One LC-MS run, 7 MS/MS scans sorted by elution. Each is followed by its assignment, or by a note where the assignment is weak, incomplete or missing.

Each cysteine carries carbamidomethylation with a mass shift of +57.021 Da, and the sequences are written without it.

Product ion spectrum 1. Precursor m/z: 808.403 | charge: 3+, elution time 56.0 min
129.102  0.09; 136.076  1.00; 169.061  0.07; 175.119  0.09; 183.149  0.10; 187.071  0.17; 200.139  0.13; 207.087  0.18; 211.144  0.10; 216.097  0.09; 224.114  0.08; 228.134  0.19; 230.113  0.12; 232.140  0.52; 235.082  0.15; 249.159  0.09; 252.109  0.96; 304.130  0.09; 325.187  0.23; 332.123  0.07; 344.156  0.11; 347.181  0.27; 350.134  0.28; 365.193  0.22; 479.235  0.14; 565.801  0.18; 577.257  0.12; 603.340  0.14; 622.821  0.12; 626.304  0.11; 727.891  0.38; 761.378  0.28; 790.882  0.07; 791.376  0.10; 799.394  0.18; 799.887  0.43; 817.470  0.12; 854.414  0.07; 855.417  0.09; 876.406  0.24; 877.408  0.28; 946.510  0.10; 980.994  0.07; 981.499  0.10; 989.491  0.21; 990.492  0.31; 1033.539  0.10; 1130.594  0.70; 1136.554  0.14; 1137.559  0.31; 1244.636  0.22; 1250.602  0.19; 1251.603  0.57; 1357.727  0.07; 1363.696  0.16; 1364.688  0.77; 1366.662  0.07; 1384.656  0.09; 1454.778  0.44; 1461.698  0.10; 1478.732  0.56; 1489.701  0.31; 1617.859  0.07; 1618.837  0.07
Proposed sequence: EGYINTQYPLNPSET[Formyl]LWNKK (45%); else other (55%)
Assignments:
129.102  0.09 <y1-H2O>; 136.076  1.00 <immonium Y>; 169.061  0.07 <b2-H2O>; 175.119  0.09 <unassigned>; 183.149  0.10 <unassigned>; 187.071  0.17 <b2>; 200.139  0.13 <unassigned>; 207.087  0.18 <unassigned>; 211.144  0.10 <unassigned>; 216.097  0.09 <unassigned>; 224.114  0.08 <unassigned>; 228.134  0.19 <unassigned>; 230.113  0.12 <unassigned>; 232.140  0.52 <unassigned>; 235.082  0.15 <unassigned>; 249.159  0.09 <unassigned>; 252.109  0.96 <unassigned>; 304.130  0.09 <unassigned>; 325.187  0.23 <internal PLN>; 332.123  0.07 <b3-H2O>; 344.156  0.11 <unassigned>; 347.181  0.27 <unassigned>; 350.134  0.28 <b3>; 365.193  0.22 <unassigned>; 479.235  0.14 <unassigned>; 565.801  0.18 <y9++>; 577.257  0.12 <b5>; 603.340  0.14 <unassigned>; 622.821  0.12 <y10++>; 626.304  0.11 <unassigned>; 727.891  0.38 <y12++>; 761.378  0.28 <unassigned>; 790.882  0.07 <unassigned>; 791.376  0.10 <unassigned>; 799.394  0.18 <unassigned>; 799.887  0.43 <unassigned>; 817.470  0.12 <y6>; 854.414  0.07 <unassigned>; 855.417  0.09 <unassigned>; 876.406  0.24 <unassigned>; 877.408  0.28 <unassigned>; 946.510  0.10 <y7>; 980.994  0.07 <y16++>; 981.499  0.10 <y16++ iso1>; 989.491  0.21 <unassigned>; 990.492  0.31 <unassigned>; 1033.539  0.10 <y8>; 1130.594  0.70 <y9>; 1136.554  0.14 <unassigned>; 1137.559  0.31 <unassigned>; 1244.636  0.22 <y10>; 1250.602  0.19 <unassigned>; 1251.603  0.57 <unassigned>; 1357.727  0.07 <y11>; 1363.696  0.16 <unassigned>; 1364.688  0.77 <unassigned>; 1366.662  0.07 <unassigned>; 1384.656  0.09 <unassigned>; 1454.778  0.44 <y12>; 1461.698  0.10 <unassigned>; 1478.732  0.56 <unassigned>; 1489.701  0.31 <unassigned>; 1617.859  0.07 <y13>; 1618.837  0.07 <unassigned>

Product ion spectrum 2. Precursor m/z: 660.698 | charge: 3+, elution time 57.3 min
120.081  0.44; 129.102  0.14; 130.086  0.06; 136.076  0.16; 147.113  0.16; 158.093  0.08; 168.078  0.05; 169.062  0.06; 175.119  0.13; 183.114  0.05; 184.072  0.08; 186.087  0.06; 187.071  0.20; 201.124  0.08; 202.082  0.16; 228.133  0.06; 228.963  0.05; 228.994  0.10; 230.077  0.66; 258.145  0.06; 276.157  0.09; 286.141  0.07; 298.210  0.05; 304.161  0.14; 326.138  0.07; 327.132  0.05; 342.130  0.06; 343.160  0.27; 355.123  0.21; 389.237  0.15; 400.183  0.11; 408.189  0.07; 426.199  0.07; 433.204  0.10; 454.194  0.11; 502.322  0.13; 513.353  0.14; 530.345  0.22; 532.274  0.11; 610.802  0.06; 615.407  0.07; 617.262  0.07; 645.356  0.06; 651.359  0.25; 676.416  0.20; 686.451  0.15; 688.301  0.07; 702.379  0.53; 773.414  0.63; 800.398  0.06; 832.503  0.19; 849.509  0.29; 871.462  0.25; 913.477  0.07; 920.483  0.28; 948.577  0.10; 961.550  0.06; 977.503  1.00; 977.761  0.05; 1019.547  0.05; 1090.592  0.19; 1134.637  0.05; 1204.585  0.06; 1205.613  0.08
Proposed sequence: RLFLPEDFEGVYPLRK at M+1 (99%)
Assignments:
120.081  0.44 <immonium F>; 129.102  0.14 <y1-H2O>; 130.086  0.06 <y1-NH3>; 136.076  0.16 <immonium Y>; 147.113  0.16 <y1>; 158.093  0.08 <unassigned>; 168.078  0.05 <unassigned>; 169.062  0.06 <unassigned>; 175.119  0.13 <unassigned>; 183.114  0.05 <unassigned>; 184.072  0.08 <unassigned>; 186.087  0.06 <unassigned>; 187.071  0.20 <unassigned>; 201.124  0.08 <unassigned>; 202.082  0.16 <unassigned>; 228.133  0.06 <unassigned>; 228.963  0.05 <unassigned>; 228.994  0.10 <unassigned>; 230.077  0.66 <unassigned>; 258.145  0.06 <unassigned>; 276.157  0.09 <unassigned>; 286.141  0.07 <internal EGV>; 298.210  0.05 <unassigned>; 304.161  0.14 <unassigned>; 326.138  0.07 <unassigned>; 327.132  0.05 <unassigned>; 342.130  0.06 <internal PED>; 343.160  0.27 <unassigned>; 355.123  0.21 <unassigned>; 389.237  0.15 <unassigned>; 400.183  0.11 <unassigned>; 408.189  0.07 <unassigned>; 426.199  0.07 <unassigned>; 433.204  0.10 <unassigned>; 454.194  0.11 <unassigned>; 502.322  0.13 <unassigned>; 513.353  0.14 <y4>; 530.345  0.22 <b4>; 532.274  0.11 <unassigned>; 610.802  0.06 <unassigned>; 615.407  0.07 <unassigned>; 617.262  0.07 <unassigned>; 645.356  0.06 <unassigned>; 651.359  0.25 <unassigned>; 676.416  0.20 <y5>; 686.451  0.15 <unassigned>; 688.301  0.07 <unassigned>; 702.379  0.53 <unassigned>; 773.414  0.63 <y13-NH3++>; 800.398  0.06 <unassigned>; 832.503  0.19 <y7>; 849.509  0.29 <unassigned>; 871.462  0.25 <b7>; 913.477  0.07 <unassigned>; 920.483  0.28 <unassigned>; 948.577  0.10 <unassigned>; 961.550  0.06 <y8>; 977.503  1.00 <unassigned>; 977.761  0.05 <unassigned>; 1019.547  0.05 <unassigned>; 1090.592  0.19 <y9-H2O>; 1134.637  0.05 <unassigned>; 1204.585  0.06 <b10>; 1205.613  0.08 <y10-H2O>

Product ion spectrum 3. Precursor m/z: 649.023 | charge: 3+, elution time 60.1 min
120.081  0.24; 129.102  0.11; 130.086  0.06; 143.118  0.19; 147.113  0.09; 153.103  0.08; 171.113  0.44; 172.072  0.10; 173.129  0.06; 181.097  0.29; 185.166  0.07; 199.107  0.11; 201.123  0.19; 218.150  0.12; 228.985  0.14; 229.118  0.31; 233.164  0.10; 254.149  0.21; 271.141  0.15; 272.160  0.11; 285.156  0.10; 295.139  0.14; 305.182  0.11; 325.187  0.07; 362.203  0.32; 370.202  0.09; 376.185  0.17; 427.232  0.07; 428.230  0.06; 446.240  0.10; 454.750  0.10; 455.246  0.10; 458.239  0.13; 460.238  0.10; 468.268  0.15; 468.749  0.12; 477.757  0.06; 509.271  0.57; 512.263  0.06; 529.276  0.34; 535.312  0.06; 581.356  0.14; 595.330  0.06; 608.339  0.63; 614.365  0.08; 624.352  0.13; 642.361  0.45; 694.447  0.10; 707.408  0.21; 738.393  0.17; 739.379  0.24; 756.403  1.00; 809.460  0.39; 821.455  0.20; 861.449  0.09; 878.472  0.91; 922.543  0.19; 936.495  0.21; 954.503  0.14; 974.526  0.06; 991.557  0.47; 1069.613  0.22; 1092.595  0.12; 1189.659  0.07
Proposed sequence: EK[Methyl]WAINPTLGNVVFGSAK (65%); else E[Methyl]KWAINPTLGNVVFGSAK (20%)
Assignments (top candidate):
120.081  0.24 <immonium F>; 129.102  0.11 <y1-H2O>; 130.086  0.06 <y1-NH3>; 143.118  0.19 <internal LG-CO>; 147.113  0.09 <y1>; 153.103  0.08 <unassigned>; 171.113  0.44 <internal LG>; 172.072  0.10 <internal GN>; 173.129  0.06 <unassigned>; 181.097  0.29 <internal PT-H2O>; 185.166  0.07 <unassigned>; 199.107  0.11 <internal PT>; 201.123  0.19 <y2-NH3>; 218.150  0.12 <y2>; 228.985  0.14 <unassigned>; 229.118  0.31 <unassigned>; 233.164  0.10 <unassigned>; 254.149  0.21 <b2-H2O>; 271.141  0.15 <internal GNV>; 272.160  0.11 <b2>; 285.156  0.10 <internal LGN>; 295.139  0.14 <unassigned>; 305.182  0.11 <y3>; 325.187  0.07 <internal INP>; 362.203  0.32 <y4>; 370.202  0.09 <unassigned>; 376.185  0.17 <unassigned>; 427.232  0.07 <b7++>; 428.230  0.06 <unassigned>; 446.240  0.10 <unassigned>; 454.750  0.10 <unassigned>; 455.246  0.10 <unassigned>; 458.239  0.13 <b3>; 460.238  0.10 <unassigned>; 468.268  0.15 <unassigned>; 468.749  0.12 <b8-H2O++>; 477.757  0.06 <b8++>; 509.271  0.57 <y5>; 512.263  0.06 <unassigned>; 529.276  0.34 <b4>; 535.312  0.06 <unassigned>; 581.356  0.14 <unassigned>; 595.330  0.06 <y12++>; 608.339  0.63 <y6>; 614.365  0.08 <a5>; 624.352  0.13 <b5-H2O>; 642.361  0.45 <b5>; 694.447  0.10 <unassigned>; 707.408  0.21 <y7>; 738.393  0.17 <b6-H2O>; 739.379  0.24 <b6-NH3>; 756.403  1.00 <b6>; 809.460  0.39 <unassigned>; 821.455  0.20 <y8>; 861.449  0.09 <y9-NH3>; 878.472  0.91 <y9>; 922.543  0.19 <unassigned>; 936.495  0.21 <b8-H2O>; 954.503  0.14 <b8>; 974.526  0.06 <y10-NH3>; 991.557  0.47 <y10>; 1069.613  0.22 <unassigned>; 1092.595  0.12 <y11>; 1189.659  0.07 <y12>

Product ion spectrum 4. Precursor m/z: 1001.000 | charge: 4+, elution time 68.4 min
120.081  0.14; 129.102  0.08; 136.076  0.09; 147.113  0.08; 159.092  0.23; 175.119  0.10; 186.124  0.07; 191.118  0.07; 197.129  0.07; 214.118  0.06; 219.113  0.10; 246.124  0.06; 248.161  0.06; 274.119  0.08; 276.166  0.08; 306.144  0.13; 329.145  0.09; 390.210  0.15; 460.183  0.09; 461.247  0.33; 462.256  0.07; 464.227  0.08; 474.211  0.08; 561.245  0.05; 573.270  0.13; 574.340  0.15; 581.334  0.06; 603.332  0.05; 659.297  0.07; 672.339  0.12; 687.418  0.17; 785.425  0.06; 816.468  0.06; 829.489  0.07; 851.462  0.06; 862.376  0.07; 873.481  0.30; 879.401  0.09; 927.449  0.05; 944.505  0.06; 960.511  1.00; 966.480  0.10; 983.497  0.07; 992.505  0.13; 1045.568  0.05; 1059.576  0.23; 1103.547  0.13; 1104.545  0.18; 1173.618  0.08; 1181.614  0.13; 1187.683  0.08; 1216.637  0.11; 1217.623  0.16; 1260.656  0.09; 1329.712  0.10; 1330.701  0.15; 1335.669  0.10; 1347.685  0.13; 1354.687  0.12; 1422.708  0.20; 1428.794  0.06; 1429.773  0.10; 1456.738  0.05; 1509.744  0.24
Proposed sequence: KMGINIAVGYGM[Oxidation]SETAPVLTVAYYTPEVEKLPEED[Methyl]R (10%); else KM[Oxidation]GINIAVGYGMSETAPVLTVAYYTPEVEKLPE[Methyl]EDR (5%); else KMGINIAVGYGM[Oxidation]SETAPVLTVAYYTPEVEKLPE[Methyl]EDR (5%); else KMGINIAVGYGM[Oxidation]SETAPVLTVAYYTPEVEKLPEE[Methyl]DR (5%); else other (75%)
Assignments (top candidate):
120.081  0.14 <unassigned>; 129.102  0.08 <unassigned>; 136.076  0.09 <immonium Y>; 147.113  0.08 <unassigned>; 159.092  0.23 <unassigned>; 175.119  0.10 <y1>; 186.124  0.07 <unassigned>; 191.118  0.07 <unassigned>; 197.129  0.07 <unassigned>; 214.118  0.06 <unassigned>; 219.113  0.10 <unassigned>; 246.124  0.06 <unassigned>; 248.161  0.06 <unassigned>; 274.119  0.08 <unassigned>; 276.166  0.08 <unassigned>; 306.144  0.13 <unassigned>; 329.145  0.09 <unassigned>; 390.210  0.15 <unassigned>; 460.183  0.09 <unassigned>; 461.247  0.33 <unassigned>; 462.256  0.07 <unassigned>; 464.227  0.08 <unassigned>; 474.211  0.08 <unassigned>; 561.245  0.05 <unassigned>; 573.270  0.13 <unassigned>; 574.340  0.15 <unassigned>; 581.334  0.06 <unassigned>; 603.332  0.05 <unassigned>; 659.297  0.07 <y5>; 672.339  0.12 <unassigned>; 687.418  0.17 <unassigned>; 785.425  0.06 <unassigned>; 816.468  0.06 <unassigned>; 829.489  0.07 <unassigned>; 851.462  0.06 <unassigned>; 862.376  0.07 <unassigned>; 873.481  0.30 <unassigned>; 879.401  0.09 <unassigned>; 927.449  0.05 <unassigned>; 944.505  0.06 <unassigned>; 960.511  1.00 <unassigned>; 966.480  0.10 <y25+++>; 983.497  0.07 <unassigned>; 992.505  0.13 <unassigned>; 1045.568  0.05 <unassigned>; 1059.576  0.23 <unassigned>; 1103.547  0.13 <unassigned>; 1104.545  0.18 <unassigned>; 1173.618  0.08 <unassigned>; 1181.614  0.13 <y20++>; 1187.683  0.08 <unassigned>; 1216.637  0.11 <unassigned>; 1217.623  0.16 <unassigned>; 1260.656  0.09 <unassigned>; 1329.712  0.10 <unassigned>; 1330.701  0.15 <unassigned>; 1335.669  0.10 <unassigned>; 1347.685  0.13 <unassigned>; 1354.687  0.12 <y11>; 1422.708  0.20 <unassigned>; 1428.794  0.06 <unassigned>; 1429.773  0.10 <unassigned>; 1456.738  0.05 <unassigned>; 1509.744  0.24 <unassigned>

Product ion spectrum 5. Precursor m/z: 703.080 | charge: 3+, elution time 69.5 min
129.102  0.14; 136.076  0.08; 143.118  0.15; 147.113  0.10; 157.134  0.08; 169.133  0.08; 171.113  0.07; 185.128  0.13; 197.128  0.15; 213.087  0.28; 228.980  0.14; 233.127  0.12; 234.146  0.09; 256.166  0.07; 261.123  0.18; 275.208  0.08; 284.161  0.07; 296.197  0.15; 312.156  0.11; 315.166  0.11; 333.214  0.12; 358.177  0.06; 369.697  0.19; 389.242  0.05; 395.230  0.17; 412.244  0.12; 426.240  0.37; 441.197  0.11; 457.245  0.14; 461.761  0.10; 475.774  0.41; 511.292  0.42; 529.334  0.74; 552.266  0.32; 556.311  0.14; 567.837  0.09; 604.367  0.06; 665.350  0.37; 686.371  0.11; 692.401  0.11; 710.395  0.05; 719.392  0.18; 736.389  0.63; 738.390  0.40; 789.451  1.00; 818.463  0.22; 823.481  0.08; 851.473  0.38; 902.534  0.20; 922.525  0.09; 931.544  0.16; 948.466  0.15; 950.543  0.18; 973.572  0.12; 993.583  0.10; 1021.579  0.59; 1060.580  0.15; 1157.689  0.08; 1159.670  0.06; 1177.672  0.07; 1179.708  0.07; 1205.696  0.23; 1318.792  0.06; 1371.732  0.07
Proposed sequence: no confident match

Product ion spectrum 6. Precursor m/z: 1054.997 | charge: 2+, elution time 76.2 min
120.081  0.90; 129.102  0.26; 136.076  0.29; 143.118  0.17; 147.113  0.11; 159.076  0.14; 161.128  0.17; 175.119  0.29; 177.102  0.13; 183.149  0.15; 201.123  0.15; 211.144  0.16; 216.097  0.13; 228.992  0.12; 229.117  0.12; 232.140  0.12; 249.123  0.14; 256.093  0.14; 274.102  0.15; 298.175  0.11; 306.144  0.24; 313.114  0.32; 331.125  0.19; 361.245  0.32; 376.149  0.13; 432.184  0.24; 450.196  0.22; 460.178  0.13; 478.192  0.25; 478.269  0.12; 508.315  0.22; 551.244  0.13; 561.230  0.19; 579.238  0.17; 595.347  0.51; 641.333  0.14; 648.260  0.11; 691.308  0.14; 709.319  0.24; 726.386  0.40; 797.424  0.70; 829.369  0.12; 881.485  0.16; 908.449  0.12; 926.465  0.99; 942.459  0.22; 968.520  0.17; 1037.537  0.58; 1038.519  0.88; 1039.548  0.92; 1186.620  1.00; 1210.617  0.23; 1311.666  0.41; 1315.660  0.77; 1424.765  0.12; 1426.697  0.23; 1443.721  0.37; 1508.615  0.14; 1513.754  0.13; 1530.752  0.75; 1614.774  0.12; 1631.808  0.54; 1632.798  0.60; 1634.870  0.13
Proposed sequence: no reliable match

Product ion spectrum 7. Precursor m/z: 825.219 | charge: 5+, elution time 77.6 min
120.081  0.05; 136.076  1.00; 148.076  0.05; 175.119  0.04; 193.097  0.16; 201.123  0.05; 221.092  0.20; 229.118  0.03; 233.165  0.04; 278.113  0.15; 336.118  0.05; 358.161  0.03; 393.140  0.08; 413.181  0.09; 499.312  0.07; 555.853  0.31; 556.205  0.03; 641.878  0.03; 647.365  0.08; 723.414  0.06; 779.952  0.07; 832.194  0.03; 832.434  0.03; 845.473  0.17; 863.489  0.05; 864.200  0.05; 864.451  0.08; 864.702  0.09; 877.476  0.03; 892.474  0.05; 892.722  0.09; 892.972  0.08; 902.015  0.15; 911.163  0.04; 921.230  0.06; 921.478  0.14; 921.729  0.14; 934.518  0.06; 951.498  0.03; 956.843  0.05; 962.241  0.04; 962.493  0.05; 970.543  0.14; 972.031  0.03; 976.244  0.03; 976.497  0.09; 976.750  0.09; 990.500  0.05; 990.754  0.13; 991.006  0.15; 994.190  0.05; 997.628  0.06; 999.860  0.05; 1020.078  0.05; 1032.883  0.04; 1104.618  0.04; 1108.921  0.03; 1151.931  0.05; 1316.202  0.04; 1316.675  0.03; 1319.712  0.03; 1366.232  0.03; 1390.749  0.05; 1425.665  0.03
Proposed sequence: YGGYDIEDLVEHTSFEEVVHLMLYGDLPTK[Methyl]LQLQR (80%); else other (20%)
Assignments:
120.081  0.05 <immonium F>; 136.076  1.00 <immonium Y>; 148.076  0.05 <unassigned>; 175.119  0.04 <y1>; 193.097  0.16 <a2>; 201.123  0.05 <internal DI-CO>; 221.092  0.20 <b2>; 229.118  0.03 <internal DI>; 233.165  0.04 <unassigned>; 278.113  0.15 <b3>; 336.118  0.05 <internal GYD>; 358.161  0.03 <internal DIE>; 393.140  0.08 <internal GGYD>; 413.181  0.09 <unassigned>; 499.312  0.07 <y8++>; 555.853  0.31 <y9++>; 556.205  0.03 <b5>; 641.878  0.03 <y11++>; 647.365  0.08 <y16+++>; 723.414  0.06 <y12++>; 779.952  0.07 <y13++>; 832.194  0.03 <unassigned>; 832.434  0.03 <unassigned>; 845.473  0.17 <y14++>; 863.489  0.05 <unassigned>; 864.200  0.05 <unassigned>; 864.451  0.08 <unassigned>; 864.702  0.09 <unassigned>; 877.476  0.03 <y22+++>; 892.474  0.05 <unassigned>; 892.722  0.09 <unassigned>; 892.972  0.08 <unassigned>; 902.015  0.15 <y15++>; 911.163  0.04 <y23+++>; 921.230  0.06 <unassigned>; 921.478  0.14 <unassigned>; 921.729  0.14 <unassigned>; 934.518  0.06 <unassigned>; 951.498  0.03 <unassigned>; 956.843  0.05 <y24+++>; 962.241  0.04 <unassigned>; 962.493  0.05 <unassigned>; 970.543  0.14 <y16++>; 972.031  0.03 <unassigned>; 976.244  0.03 <unassigned>; 976.497  0.09 <unassigned>; 976.750  0.09 <unassigned>; 990.500  0.05 <unassigned>; 990.754  0.13 <unassigned>; 991.006  0.15 <unassigned>; 994.190  0.05 <unassigned>; 997.628  0.06 <unassigned>; 999.860  0.05 <y25+++>; 1020.078  0.05 <y17++>; 1032.883  0.04 <y26+++>; 1104.618  0.04 <unassigned>; 1108.921  0.03 <y28+++>; 1151.931  0.05 <y29+++>; 1316.202  0.04 <unassigned>; 1316.675  0.03 <unassigned>; 1319.712  0.03 <unassigned>; 1366.232  0.03 <y23++>; 1390.749  0.05 <unassigned>; 1425.665  0.03 <unassigned>

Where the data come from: The sample: organism: Metallosphaera javensis and Candidatus Micrarchaeota ARM-1; material: whole cells; treatment: co-culture with symbiont ARM-1. The digest was prepared with trypsin. Acquisition details: instrument Orbitrap Exploris 480, fragmentation HCD.